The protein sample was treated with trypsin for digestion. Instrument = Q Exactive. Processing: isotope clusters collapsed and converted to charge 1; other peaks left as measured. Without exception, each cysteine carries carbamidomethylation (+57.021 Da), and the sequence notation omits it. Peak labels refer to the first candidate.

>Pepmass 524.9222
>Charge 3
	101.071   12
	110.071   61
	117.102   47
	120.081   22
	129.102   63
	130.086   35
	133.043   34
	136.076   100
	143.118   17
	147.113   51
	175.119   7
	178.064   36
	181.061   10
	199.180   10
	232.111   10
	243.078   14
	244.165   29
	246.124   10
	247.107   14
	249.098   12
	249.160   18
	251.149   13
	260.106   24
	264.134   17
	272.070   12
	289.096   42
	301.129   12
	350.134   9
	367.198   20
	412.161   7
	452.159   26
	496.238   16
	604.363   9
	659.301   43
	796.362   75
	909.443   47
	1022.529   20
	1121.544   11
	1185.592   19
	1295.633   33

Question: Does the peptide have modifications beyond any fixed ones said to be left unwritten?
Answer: No modification to report.

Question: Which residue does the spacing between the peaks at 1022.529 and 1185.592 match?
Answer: The separation is 163.063, consistent with tyrosine (Y) at residue mass 163.063.

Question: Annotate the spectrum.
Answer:
| m/z | ion |
|---|---|
| 101.071 | immonium Q |
| 110.071 | immonium H |
| 129.102 | y1-H2O+ |
| 130.086 | y1-NH3+ |
| 133.043 | immonium C(cam) |
| 136.076 | immonium Y |
| 147.113 | y1+ |
| 232.111 | a2+ |
| 251.149 | IH internal |
| 260.106 | b2+ |
| 289.096 | CQ internal |
| 301.129 | HY internal |
| 350.134 | YEG internal |
| 367.198 | y3+ |
| 452.159 | CQY internal |
| 496.238 | y4+ |
| 659.301 | y5+ |
| 796.362 | y6+ |
| 909.443 | y7+ |
| 1022.529 | y8+ |
| 1185.592 | y9+ |
| 1295.633 | y10-H2O+ |

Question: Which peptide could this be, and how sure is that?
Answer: VCQYIIHYEGYK - 0.99

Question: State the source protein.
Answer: Translation elongation factor EF-3 (DASC09_002270, A0AAV5QDZ7, Saccharomycopsis crataegensis), residues 608 to 619.

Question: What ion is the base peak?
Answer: m/z 136.076 is identified as immonium Y, representing the immonium ion of tyrosine.